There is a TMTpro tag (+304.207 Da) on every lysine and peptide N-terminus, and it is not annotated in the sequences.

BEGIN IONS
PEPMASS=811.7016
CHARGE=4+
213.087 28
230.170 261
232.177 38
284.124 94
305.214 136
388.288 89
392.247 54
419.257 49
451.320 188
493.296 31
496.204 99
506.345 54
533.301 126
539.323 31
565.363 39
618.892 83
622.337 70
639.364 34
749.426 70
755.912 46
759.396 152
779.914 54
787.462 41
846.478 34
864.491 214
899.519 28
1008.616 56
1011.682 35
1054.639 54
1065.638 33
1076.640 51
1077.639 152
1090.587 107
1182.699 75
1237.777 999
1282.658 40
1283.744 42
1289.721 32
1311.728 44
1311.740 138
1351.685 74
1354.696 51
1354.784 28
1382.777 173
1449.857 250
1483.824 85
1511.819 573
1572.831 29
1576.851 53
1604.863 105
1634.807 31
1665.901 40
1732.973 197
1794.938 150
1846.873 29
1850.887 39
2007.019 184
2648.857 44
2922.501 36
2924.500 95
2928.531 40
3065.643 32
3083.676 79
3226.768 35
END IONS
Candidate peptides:
1) STEKQEAEPGEPDPEQKK	very strong
Elemental formula: C116[13C]28H235N27[15N]8O47
Theoretical neutral mass: 3242.7777 Da
Mass error: -0.1 ppm
Residues the ladder does not order: P9-G10, P12-D13, P14-E15, Q16-K17
Peak assignments:
internal-PD: 213.087
internal-EPG: 284.124
intact tag: 305.214
b1: 392.247
y1: 451.320
b2: 493.296
internal-PGEPD: 496.204
y3++: 506.345
b3: 622.337
internal-PEQK: 787.462
y3: 1011.682
b4: 1054.639
b5: 1182.699
y5: 1237.777
a6: 1283.744
y15++: 1311.728
b6: 1311.740
a7: 1354.784
b7: 1382.777
y7: 1449.857
a8: 1483.824
b8: 1511.819
b10: 1665.901
y10: 1732.973
b11: 1794.938
b13: 2007.019

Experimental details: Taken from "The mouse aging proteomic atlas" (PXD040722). The sample derives from Mus musculus. The sample: strain: C57BL/6J; genotype: wild type; mixed in run: ages 6, 15, 24 and 30 months. Proteolysis: trypsin. Instrument | Orbitrap Fusion Lumos.